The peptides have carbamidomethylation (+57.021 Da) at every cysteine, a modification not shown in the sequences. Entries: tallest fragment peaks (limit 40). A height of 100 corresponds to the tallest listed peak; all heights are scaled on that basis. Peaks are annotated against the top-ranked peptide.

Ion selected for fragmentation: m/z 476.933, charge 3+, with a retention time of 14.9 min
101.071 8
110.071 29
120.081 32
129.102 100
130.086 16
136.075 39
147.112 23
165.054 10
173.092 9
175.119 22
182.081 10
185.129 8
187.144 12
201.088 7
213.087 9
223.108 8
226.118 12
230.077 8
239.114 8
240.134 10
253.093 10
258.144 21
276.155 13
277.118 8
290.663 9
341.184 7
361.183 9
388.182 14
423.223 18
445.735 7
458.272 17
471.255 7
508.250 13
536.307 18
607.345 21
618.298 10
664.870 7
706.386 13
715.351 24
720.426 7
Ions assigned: 129.102 = y1-H2O, 120.081 = F immonium, 110.071 = H immonium, 147.112 = y1, 258.144 = y2-H2O, 607.345 = y5, 536.307 = y4, 423.223 = y3, 130.086 = y1-NH3, 276.155 = y2, 187.144 = a2, 720.426 = y6, 471.255 = p-NH3³⁺
Peptide matches:
1) LTHDKNIALFEK (confident)
Modifications: none; Formula: C65H105N17O19; Cleavages seen: 6 of 11; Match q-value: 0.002; From protein: GLNA, glutamine synthase (GLNA, B7G6Q6); Organism: Phaeodactylum tricornutum; Neutral mass: 1427.777 Da; Order taken from the database: L1-N6

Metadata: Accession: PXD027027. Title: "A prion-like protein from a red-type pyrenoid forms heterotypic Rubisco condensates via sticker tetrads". The sample under study is from Phaeodactylum tricornutum CCAP 1055/1. Experimental condition: strain: CCAP 1055/1; material: cells, soluble lysate fraction; extract: anti-Rubisco co-immunoprecipitation. Digest: trypsin. Fragmentation: HCD; instrument: Q Exactive.